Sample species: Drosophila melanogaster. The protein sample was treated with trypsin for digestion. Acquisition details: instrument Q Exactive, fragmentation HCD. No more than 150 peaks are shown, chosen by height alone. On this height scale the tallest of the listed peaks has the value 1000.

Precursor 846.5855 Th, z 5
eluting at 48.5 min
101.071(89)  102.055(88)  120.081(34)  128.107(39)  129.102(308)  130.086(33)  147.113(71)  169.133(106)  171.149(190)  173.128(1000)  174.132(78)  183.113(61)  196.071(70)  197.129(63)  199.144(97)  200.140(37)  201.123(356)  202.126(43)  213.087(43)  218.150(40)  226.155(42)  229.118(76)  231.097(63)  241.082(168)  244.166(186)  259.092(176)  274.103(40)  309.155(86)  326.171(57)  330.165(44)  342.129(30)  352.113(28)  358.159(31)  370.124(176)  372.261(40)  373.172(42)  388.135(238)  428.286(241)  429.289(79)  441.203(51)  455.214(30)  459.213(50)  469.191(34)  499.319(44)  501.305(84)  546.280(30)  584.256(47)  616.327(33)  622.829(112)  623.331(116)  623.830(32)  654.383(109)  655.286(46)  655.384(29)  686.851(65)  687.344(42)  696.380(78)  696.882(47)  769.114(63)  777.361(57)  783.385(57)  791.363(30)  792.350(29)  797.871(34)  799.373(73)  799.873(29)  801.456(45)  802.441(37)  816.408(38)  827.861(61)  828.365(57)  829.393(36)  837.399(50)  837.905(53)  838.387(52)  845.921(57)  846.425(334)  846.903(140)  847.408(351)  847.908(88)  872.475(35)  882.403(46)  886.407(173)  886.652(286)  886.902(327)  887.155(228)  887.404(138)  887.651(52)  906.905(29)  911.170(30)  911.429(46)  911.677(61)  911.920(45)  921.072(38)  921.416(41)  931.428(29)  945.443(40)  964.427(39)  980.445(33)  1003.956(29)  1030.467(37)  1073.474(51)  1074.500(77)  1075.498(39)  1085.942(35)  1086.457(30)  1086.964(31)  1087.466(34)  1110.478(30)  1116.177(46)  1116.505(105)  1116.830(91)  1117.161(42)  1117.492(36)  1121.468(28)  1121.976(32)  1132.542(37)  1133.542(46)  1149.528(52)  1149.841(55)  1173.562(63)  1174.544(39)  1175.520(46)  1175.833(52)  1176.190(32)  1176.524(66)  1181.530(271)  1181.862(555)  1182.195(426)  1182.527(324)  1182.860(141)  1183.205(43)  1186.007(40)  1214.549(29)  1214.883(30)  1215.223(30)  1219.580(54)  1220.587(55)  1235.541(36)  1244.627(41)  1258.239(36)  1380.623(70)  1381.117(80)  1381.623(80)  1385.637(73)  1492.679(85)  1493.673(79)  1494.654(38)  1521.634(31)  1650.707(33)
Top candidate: TVEEEVPVEEEAKPEKSEDDVEDEDAKVEEAEDEKPK
Match probability: 90%
Molecular formula: C176H278N42O78
Monoisotopic mass: 4227.9078 Da
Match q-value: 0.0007
Protein match: Heat shock protein 83 (Gp93, Q9VAY2)
Residues: 286-322
Precursor neutral mass: 4227.891 Da
Residues whose order the peaks leave open: T1-V2, P7-V8, E9-K13, P14-D20, V21-D25, A26-K27, A31-E32
Interpreted peaks: {"102.06": "immonium E", "129.10": "y1-18", "130.09": "y1-17", "147.11": "y1", "173.13": "a2", "174.13": "a2 M+1", "183.11": "b2-18", "201.12": "b2", "202.13": "b2 M+1", "226.16": "y2-18", "244.17": "y2", "326.17": "internal EVP", "330.17": "b3", "358.16": "internal VEE", "370.12": "internal EEE-18", "372.26": "y3", "373.17": "internal DEK", "388.14": "internal EEE", "441.20": "b4-18", "455.21": "internal EEVP", "459.21": "b4", "501.31": "y4", "584.26": "internal PVEEE", "616.33": "y5", "686.85": "y12(2+)", "799.37": "y7-17", "816.41": "y7", "945.44": "y8", "980.45": "y17(2+)", "1074.50": "y9", "1075.50": "y9 M+1", "1086.46": "y19-18(2+)", "1086.96": "y19-18(2+) M+1", "1087.47": "y19-18(2+) M+2", "1116.18": "y29(3+)", "1116.51": "y29(3+) M+1", "1116.83": "y29(3+) M+2", "1117.16": "y29(3+) M+3", "1173.56": "y10", "1181.53": "y31(3+)", "1181.86": "y31(3+) M+1", "1182.20": "y31(3+) M+2", "1182.53": "y31(3+) M+3", "1214.55": "y32(3+)", "1214.88": "y32(3+) M+1", "1215.22": "y32(3+) M+2", "1380.62": "y24(2+)", "1381.12": "y24(2+) M+1", "1381.62": "y24(2+) M+2"}